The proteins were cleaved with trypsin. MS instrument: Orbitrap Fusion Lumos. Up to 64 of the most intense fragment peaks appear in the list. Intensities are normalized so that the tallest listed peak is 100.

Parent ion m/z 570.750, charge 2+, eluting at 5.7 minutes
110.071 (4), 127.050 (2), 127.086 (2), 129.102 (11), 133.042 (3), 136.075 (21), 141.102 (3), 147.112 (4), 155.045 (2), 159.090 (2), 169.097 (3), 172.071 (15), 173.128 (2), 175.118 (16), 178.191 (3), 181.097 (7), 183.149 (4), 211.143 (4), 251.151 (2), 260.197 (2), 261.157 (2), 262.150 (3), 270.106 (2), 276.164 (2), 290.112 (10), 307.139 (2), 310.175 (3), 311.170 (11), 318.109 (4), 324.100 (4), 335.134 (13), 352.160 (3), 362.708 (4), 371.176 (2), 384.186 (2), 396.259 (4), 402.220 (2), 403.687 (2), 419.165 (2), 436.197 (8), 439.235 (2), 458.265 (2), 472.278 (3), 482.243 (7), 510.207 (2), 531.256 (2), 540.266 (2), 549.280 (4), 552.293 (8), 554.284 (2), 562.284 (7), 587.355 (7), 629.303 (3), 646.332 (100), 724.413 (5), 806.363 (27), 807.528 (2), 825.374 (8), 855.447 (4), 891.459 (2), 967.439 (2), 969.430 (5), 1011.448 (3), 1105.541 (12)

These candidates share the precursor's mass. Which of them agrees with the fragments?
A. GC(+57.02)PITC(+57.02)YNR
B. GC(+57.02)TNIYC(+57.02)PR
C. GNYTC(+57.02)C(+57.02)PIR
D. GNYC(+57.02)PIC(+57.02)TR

Option: D; peptide: GNYC(+57.02)PIC(+57.02)TR. Matches (b and y ions) = 1 for A, 1 for B, 6 for C and 10 for D.

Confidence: very strong, 99%
Ions assigned: 175.118 is y(1); 276.164 is y(2); 436.197 is y(3); 549.280 is y(4); 646.332 is y(5); 806.363 is y(6); 403.687 is y(6)++; 969.430 is y(7); 172.071 is b(2); 335.134 is b(3); 419.165 is y(3)-NH3; 629.303 is y(5)-NH3; 155.045 is b(2)-NH3; 318.109 is b(3)-NH3; 307.139 is a(3); 183.149 is internal-PI-CO; 211.143 is internal-PI; 324.100 is internal-YC(+57.02); 371.176 is internal-C(+57.02)PI; 133.042 is immonium C(cam); 136.075 is immonium Y